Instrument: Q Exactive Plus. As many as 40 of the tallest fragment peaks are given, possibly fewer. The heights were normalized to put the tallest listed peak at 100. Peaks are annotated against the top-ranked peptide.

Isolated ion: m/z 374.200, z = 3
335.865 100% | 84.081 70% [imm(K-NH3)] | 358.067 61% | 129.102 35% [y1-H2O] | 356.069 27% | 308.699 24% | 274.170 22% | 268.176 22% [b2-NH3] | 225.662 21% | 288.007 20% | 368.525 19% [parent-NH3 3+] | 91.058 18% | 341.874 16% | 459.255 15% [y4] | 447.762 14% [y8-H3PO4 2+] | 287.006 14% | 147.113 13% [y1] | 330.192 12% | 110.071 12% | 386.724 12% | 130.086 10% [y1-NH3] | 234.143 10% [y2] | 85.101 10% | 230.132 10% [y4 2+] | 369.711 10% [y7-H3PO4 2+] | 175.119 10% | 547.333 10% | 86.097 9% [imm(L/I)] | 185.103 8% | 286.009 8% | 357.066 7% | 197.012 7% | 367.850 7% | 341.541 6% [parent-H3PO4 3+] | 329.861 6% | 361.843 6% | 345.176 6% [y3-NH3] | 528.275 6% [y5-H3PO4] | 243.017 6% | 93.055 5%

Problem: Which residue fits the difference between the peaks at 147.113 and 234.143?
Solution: The separation is 87.030, consistent with serine (S) at residue mass 87.032.

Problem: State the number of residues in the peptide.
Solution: Residues: 9.

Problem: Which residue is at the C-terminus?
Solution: It is lysine (K).

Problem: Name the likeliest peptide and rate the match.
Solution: KRPLS(ph)PQSK (almost certain, 99%)

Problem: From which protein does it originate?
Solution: Zinc finger CCCH domain-containing protein 18 (Zc3h18, Q0P678), residues 884 to 892.